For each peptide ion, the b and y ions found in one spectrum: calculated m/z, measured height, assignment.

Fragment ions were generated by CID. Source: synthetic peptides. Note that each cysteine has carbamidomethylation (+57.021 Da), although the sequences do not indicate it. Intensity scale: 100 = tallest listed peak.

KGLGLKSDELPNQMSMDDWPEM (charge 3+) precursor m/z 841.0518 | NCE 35
376.154 14.0 (y3)
469.313 2.0 (b5)
521.301 8.0 (b10 2+)
562.233 2.0 (y4)
597.408 2.0 (b6)
626.848 2.0 (b12 2+)
690.878 6.0 (b13 2+)
756.398 11.0 (b14 2+)
792.287 1.0 (y6)
799.467 2.0 (b8)
865.434 3.0 (b16 2+)
923.327 3.0 (y7)
980.461 9.0 (b18 2+)
1010.359 4.0 (y8)
1073.501 100.0 (b19 2+)
1122.027 5.0 (b20 2+)
1141.400 2.0 (y9)
1186.548 16.0 (b21 2+)
1480.554 3.0 (y12)

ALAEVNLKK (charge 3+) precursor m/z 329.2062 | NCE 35
185.128 13.0 (b2)
301.205 1.0 (y5 2+)
365.727 3.0 (y6 2+)
401.245 100.0 (y7 2+)
457.787 7.0 (y8 2+)

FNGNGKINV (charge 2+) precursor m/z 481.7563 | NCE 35
232.129 11.0 (y2)
237.158 2.0 (y4 2+)
262.119 31.0 (b2)
319.140 5.0 (b3)
345.213 5.0 (y3)
366.195 1.0 (b7 2+)
408.222 5.0 (y8 2+)
423.217 26.0 (b8 2+)
433.183 12.0 (b4)
473.308 100.0 (y4)
530.330 19.0 (y5)
618.299 4.0 (b6)
644.373 11.0 (y6)
701.394 65.0 (y7)
731.383 12.0 (b7)
815.437 6.0 (y8)
845.426 5.0 (b8)

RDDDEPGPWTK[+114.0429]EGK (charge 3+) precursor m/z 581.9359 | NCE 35
204.134 11.0 (y2)
272.135 2.0 (b2)
288.161 24.0 (y4 2+)
316.120 1.0 (b5 2+)
333.177 6.0 (y3)
338.685 2.0 (y5 2+)
364.646 1.0 (b6 2+)
387.162 5.0 (b3)
393.157 4.0 (b7 2+)
431.725 1.0 (y6 2+)
441.683 4.0 (b8 2+)
480.251 93.0 (y7 2+)
502.189 27.0 (b4)
508.762 6.0 (y8 2+)
534.723 7.0 (b9 2+)
557.288 100.0 (y9 2+)
575.315 54.0 (y4)
621.809 6.0 (y10 2+)
631.232 90.0 (b5)
676.362 31.0 (y5)
679.323 2.0 (y11 2+)
706.315 4.0 (b11 2+)
728.285 42.0 (b6)
770.837 19.0 (b12 2+)
785.306 55.0 (b7)
799.348 9.0 (b13 2+)
862.442 11.0 (y6)
882.359 1.0 (b8)
959.495 11.0 (y7)
1016.516 6.0 (y8)
1068.438 5.0 (b9)
1113.569 1.0 (y9)
1169.486 2.0 (b10)

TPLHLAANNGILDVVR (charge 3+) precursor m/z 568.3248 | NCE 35
274.187 2.0 (y2)
301.187 4.0 (y5 2+)
357.729 2.0 (y6 2+)
373.256 4.0 (y3)
409.730 2.0 (b8 2+)
443.261 2.0 (y8 2+)
466.751 4.0 (b9 2+)
488.283 21.0 (y4)
495.262 26.0 (b10 2+)
500.283 11.0 (y9 2+)
535.801 4.0 (y10 2+)
551.804 52.0 (b11 2+)
562.335 2.0 (b5)
601.367 100.0 (y5)
608.346 7.0 (b12 2+)
633.372 2.0 (b6)
665.859 3.0 (b13 2+)
704.409 2.0 (b7)
714.451 7.0 (y6)
715.394 5.0 (b14 2+)
764.928 3.0 (b15 2+)
771.472 5.0 (y7)
818.452 2.0 (b8)
989.516 8.0 (b10)
1102.600 2.0 (b11)

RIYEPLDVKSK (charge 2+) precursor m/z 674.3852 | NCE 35
234.145 13.0 (y2)
270.192 5.0 (b2)
345.213 2.0 (y6 2+)
362.240 6.0 (y3)
386.721 1.0 (b6 2+)
433.256 3.0 (b3)
444.235 3.0 (b7 2+)
458.261 2.0 (y8 2+)
461.308 40.0 (y4)
539.793 1.0 (y9 2+)
557.816 13.0 (b9 2+)
562.298 25.0 (b4)
576.335 3.0 (y5)
596.335 3.0 (y10 2+)
601.332 41.0 (b10 2+)
659.351 5.0 (b5)
689.419 1.0 (y6)
772.435 9.0 (b6)
786.472 14.0 (y7)
887.462 100.0 (b7)
915.515 3.0 (y8)
986.531 42.0 (b8)
1114.625 53.0 (b9)
1191.662 2.0 (y10)
1201.658 4.0 (b10)

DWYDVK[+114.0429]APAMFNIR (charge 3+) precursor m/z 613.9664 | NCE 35
275.161 3.0 (y4 2+)
288.203 4.0 (y2)
302.114 35.0 (b2)
340.681 5.0 (y5 2+)
402.246 10.0 (y3)
424.726 94.0 (y7 2+)
460.245 53.0 (y8 2+)
461.209 30.0 (b6 2+)
465.177 10.0 (b3)
496.727 5.0 (b7 2+)
545.254 4.0 (b8 2+)
549.314 32.0 (y4)
580.204 15.0 (b4)
581.313 91.0 (y9 2+)
630.848 15.0 (y10 2+)
646.292 5.0 (b10 2+)
679.272 47.0 (b5)
680.355 47.0 (y5)
688.361 30.0 (y11 2+)
719.827 3.0 (b11 2+)
751.392 13.0 (y6)
769.893 100.0 (y12 2+)
776.848 2.0 (b12 2+)
833.390 2.0 (b13 2+)
848.445 36.0 (y7)
919.482 8.0 (y8)
921.410 16.0 (b6)
992.447 24.0 (b7)
1160.537 2.0 (b9)
1161.620 2.0 (y9)

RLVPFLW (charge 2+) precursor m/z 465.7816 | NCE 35
205.097 42.0 (y1)
318.181 9.0 (y2)
363.737 4.0 (b6 2+)
369.261 24.0 (b3)
562.302 23.0 (y4)
613.382 12.0 (b5)
726.466 100.0 (b6)

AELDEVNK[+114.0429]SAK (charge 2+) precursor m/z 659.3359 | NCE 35
201.087 9.0 (b2)
218.150 2.0 (y2)
305.182 14.0 (y3)
314.171 6.0 (b3)
429.198 8.0 (b4)
445.241 4.0 (y7 2+)
502.754 9.0 (y8 2+)
547.320 14.0 (y4)
550.765 14.0 (b9 2+)
558.241 9.0 (b5)
559.296 100.0 (y9 2+)
623.817 6.0 (y10 2+)
760.431 32.0 (y6)
771.352 3.0 (b7)
889.474 27.0 (y7)
1004.501 40.0 (y8)
1013.490 11.0 (b8)
1100.522 6.0 (b9)
1117.585 15.0 (y9)
1171.559 8.0 (b10)

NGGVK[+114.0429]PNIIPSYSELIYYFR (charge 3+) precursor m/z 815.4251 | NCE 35
243.129 2.0 (y3 2+)
322.187 7.0 (y2)
328.162 8.0 (b4)
447.743 9.0 (b8 2+)
485.251 25.0 (y3)
504.285 15.0 (b9 2+)
545.782 2.0 (y8 2+)
552.812 5.0 (b10 2+)
570.299 14.0 (b5)
596.328 1.0 (b11 2+)
627.314 1.0 (y9 2+)
648.314 50.0 (y4)
667.352 2.0 (b6)
677.859 8.0 (b12 2+)
719.356 100.0 (y11 2+)
721.375 6.0 (b13 2+)
761.398 26.0 (y5)
775.898 12.0 (y12 2+)
781.395 4.0 (b7)
785.897 9.0 (b14 2+)
832.440 1.0 (y13 2+)
842.439 22.0 (b15 2+)
874.482 11.0 (y6)
894.479 23.0 (b8)
898.981 16.0 (b16 2+)
937.988 18.0 (y15 2+)
980.512 28.0 (b17 2+)
1003.525 7.0 (y7)
1007.563 63.0 (b9)
1059.057 28.0 (y16 2+)
1062.044 11.0 (b18 2+)
1090.557 10.0 (y8)
1108.591 16.0 (y17 2+)
1135.578 9.0 (b19 2+)
1137.102 4.0 (y18 2+)
1253.620 2.0 (y9)
1340.652 2.0 (y10)
1437.705 37.0 (y11)